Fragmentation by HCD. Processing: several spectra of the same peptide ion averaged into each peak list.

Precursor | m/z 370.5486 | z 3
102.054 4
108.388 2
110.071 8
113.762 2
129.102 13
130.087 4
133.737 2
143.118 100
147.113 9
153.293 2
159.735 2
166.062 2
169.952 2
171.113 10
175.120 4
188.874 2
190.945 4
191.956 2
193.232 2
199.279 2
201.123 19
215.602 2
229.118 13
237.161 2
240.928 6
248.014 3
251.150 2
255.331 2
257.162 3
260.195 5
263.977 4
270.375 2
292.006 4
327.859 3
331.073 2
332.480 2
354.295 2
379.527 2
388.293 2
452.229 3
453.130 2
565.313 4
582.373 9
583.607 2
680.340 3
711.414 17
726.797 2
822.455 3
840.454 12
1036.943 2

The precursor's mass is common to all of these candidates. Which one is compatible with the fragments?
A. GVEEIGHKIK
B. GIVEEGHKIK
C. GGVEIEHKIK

It is B, GIVEEGHKIK.

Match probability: 99%
Assigned peaks:
m/z 102.054: E immonium
m/z 110.071: H immonium
m/z 129.102: y1-H2O
m/z 130.087: y1-NH3
m/z 143.118: a2
m/z 147.113: y1
m/z 171.113: b2
m/z 201.123: VE-CO internal
m/z 229.118: VE internal
m/z 260.195: y2
m/z 388.293: y3
m/z 452.229: EGHK internal
m/z 582.373: y5
m/z 711.414: y6
m/z 822.455: y7-H2O
m/z 840.454: y7